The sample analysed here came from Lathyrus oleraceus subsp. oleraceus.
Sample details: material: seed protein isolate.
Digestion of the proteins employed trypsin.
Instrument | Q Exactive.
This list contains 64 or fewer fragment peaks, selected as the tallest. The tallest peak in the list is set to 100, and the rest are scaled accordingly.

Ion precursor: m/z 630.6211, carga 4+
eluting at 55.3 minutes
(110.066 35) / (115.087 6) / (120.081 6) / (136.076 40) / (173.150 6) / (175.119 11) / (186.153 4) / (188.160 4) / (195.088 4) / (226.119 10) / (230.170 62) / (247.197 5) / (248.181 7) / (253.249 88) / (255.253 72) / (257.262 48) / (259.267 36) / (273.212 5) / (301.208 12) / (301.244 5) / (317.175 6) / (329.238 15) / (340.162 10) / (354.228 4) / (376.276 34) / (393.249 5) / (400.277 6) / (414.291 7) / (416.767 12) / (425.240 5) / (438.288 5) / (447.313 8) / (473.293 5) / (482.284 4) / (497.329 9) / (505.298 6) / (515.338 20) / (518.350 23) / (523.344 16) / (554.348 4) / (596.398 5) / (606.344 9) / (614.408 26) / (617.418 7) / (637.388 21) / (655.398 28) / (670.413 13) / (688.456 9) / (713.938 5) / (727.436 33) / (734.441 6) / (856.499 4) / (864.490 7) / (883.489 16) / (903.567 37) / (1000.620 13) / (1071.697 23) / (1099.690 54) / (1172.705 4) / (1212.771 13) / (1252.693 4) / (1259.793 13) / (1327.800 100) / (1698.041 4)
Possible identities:
1. [+229.1629]-SK[+229.1629]GTAPVIDVTQHGFFK[+229.1629]: 99%
Chemical formula: C108[13C]12H190N25[15N]3O30 | Theoretical neutral mass: 2518.4516 Da | Precursor mass error: +1.5 ppm | Bond coverage: 12 of 16 | Protein's organism: Pisum sativum | Observed mass: 2518.455 Da | Order not shown by the fragments: S1-T4, T11-Q12
Peaks accounted for:
1327.800 → b9
230.170 → cleaved tag
1099.690 → b7
903.567 → b5
376.276 → y1
727.436 → y4
655.398 → b9-H2O²⁺
1071.697 → a7
523.344 → y2
1000.620 → b6
670.413 → y3
1212.771 → b8
416.767 → b4²⁺
864.490 → y5
120.081 → imm F
713.938 → b10²⁺
425.240 → internal-PVID